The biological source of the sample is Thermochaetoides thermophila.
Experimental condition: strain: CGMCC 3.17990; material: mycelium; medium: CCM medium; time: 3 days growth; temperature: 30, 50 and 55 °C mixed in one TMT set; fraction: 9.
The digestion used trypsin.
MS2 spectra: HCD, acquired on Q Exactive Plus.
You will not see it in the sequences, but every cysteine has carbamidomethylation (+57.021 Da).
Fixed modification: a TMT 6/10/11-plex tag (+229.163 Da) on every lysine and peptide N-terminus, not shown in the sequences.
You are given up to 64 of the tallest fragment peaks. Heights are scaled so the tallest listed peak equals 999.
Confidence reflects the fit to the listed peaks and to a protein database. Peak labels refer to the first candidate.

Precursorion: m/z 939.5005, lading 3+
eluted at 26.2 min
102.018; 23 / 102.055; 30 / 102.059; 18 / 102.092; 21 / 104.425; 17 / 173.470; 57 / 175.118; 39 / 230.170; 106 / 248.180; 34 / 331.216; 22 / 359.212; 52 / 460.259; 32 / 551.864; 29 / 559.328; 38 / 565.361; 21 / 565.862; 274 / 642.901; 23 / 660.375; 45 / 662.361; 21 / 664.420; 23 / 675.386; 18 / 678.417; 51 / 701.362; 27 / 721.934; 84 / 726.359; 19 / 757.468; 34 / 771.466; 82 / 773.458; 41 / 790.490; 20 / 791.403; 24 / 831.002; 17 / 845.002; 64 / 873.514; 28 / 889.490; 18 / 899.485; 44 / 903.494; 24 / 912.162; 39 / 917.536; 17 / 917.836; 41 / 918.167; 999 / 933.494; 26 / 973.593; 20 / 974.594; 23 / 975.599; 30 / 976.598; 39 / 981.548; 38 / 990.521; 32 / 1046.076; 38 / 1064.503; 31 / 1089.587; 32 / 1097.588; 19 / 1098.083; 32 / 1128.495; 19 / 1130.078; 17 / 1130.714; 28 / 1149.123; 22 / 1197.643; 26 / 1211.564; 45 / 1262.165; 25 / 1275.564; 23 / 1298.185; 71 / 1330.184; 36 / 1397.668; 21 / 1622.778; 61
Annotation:
175.118,y1 +R
726.359,y6
1128.495,y10
1275.564,y11 +F
359.212,b1 +E
460.259,b2 +T
559.328,b3 +V
660.375,b4 +T
773.458,b5 +L
1130.714,b6 +K
565.862,b6++
642.901,b8++ +PG
678.417,b9++ +A
721.934,b10++ +S
771.466,b11++ +V
845.002,b12++ +F
873.514,b13++ +G
981.548,b15++ +SE
1046.076,b16++ +E
1089.587,b17++ +S
662.361,y6-CH4SO
791.403,y7-CH4SO
1064.503,y10-CH4SO
1211.564,y11-CH4SO
1397.668,y13-CH4SO
1622.778,y16-CH4SO
331.216,a1
918.167,p-CH4SO+++
933.494,p-H2O+++
102.055,imm. E
230.170,whole tag
Best match: ETVTLKPGASVFGSEESFGM[Oxidation]IR - 99%
Calculated monoisotopic mass: 2815.4832 Da
Precursor error: -1.2 ppm
Share of listed intensity explained: 72%
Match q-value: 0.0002
Taxon: Chaetomium thermophilum